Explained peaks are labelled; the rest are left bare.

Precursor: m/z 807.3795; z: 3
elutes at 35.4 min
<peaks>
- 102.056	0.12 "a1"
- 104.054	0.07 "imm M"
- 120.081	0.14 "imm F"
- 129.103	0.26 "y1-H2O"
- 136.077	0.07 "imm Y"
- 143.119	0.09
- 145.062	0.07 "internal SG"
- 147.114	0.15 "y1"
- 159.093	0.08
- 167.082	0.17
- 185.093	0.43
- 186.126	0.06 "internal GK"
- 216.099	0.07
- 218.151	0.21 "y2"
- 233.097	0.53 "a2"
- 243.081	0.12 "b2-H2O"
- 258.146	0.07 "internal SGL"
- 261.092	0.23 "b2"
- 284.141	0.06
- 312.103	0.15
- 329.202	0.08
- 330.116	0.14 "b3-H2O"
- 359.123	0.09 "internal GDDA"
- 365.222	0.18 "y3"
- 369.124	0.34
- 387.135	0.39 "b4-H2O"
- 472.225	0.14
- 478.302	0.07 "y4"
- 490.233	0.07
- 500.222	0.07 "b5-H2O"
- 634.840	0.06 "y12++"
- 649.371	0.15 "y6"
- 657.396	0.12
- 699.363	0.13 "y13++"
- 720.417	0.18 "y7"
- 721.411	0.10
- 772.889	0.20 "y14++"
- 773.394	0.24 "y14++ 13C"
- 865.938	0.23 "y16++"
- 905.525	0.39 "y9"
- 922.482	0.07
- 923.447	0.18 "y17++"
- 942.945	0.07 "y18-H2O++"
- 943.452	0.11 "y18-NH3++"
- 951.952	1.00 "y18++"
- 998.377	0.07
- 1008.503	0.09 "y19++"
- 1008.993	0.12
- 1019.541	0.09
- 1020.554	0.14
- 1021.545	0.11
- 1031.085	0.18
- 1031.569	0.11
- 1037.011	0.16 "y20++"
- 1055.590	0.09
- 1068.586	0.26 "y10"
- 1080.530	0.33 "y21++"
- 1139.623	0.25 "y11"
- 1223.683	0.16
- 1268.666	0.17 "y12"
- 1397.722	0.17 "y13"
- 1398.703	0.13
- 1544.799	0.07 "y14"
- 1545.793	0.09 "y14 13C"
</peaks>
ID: EMSGLGDDAFEEAYGKAGNIFAK (confidence 0.99)
Theoretical neutral mass: 2419.1002 Da | Error: +6.8 ppm | Matched intensity: 70% | Precursor neutral mass: 2419.117 Da

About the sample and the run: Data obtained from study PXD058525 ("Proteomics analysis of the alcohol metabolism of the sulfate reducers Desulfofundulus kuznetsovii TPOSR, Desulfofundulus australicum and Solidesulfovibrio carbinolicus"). Recorded for this sample: material: cells; genotype: wild type; treatment: electron donor: ethanol; dose: 20 mM; medium: sulfate basal medium with cobalt and vitamin B12; time: mid-exponential phase. Proteolytic enzyme: trypsin. How were the spectra acquired? On Orbitrap Exploris 480, using HCD.